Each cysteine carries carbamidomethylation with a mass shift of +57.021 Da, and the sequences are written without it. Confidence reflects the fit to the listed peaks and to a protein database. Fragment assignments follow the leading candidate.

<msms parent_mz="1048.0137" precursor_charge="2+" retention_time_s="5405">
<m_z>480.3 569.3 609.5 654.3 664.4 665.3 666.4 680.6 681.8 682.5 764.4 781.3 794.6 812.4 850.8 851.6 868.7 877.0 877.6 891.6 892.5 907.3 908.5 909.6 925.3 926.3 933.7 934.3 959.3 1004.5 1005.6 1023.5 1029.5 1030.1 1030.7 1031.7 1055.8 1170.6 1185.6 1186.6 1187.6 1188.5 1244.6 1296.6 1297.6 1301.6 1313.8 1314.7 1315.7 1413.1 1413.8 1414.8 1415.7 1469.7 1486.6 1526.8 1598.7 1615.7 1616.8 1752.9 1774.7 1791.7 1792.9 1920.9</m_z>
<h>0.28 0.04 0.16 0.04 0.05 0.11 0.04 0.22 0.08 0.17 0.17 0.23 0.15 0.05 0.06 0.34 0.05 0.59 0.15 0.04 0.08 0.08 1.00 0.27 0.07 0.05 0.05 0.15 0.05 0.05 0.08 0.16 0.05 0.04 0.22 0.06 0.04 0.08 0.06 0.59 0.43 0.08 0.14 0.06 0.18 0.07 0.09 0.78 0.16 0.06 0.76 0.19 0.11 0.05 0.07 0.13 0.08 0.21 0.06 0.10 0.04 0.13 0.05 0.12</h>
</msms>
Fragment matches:
480.3,y4
569.3,b5
609.5,y5
654.3,a6
664.4,b6-H2O
665.3,b6-NH3
666.4,b6-NH3 13C
680.6,y6
682.5,b6
764.4,b7-NH3
781.3,b7
794.6,y7
851.6,y8
877.0,y16++
892.5,b8-NH3
908.5,y9
925.3,y17-H2O++
934.3,y17++
1023.5,b9-NH3
1055.8,y10
1170.6,b10-NH3
1186.6,y11
1244.6,b11
1296.6,y12-H2O
1297.6,y12-NH3
1301.6,b12
1314.7,y12
1315.7,y12 13C
1413.8,y13
1414.8,y13 13C
1469.7,b14-NH3
1486.6,b14
1526.8,y14
1598.7,b15-NH3
1615.7,b15
1616.8,b15 13C
1752.9,y16
Suggested sequence: VENPEIVQMFGGNAEGLER(+6.02), 99%
Modifications: a heavy SILAC label on R19 | Elemental formula: C83[13C]6H141N25O31S | Mass error: -0.9 ppm | Explained intensity: 75% | Backbone bonds with an ion: 13 of 18 | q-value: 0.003 | Protein match: 1,3-beta-glucan synthase component FKS1 (FKS1, P38631) | Position in protein: 970-988 | Taxon: Saccharomyces cerevisiae | Observed mass: 2094.013 Da

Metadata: Sample from Saccharomyces cerevisiae. Cleaved with trypsin. Instrument: LTQ Orbitrap. Fragment m/z values are accurate only to about 0.5.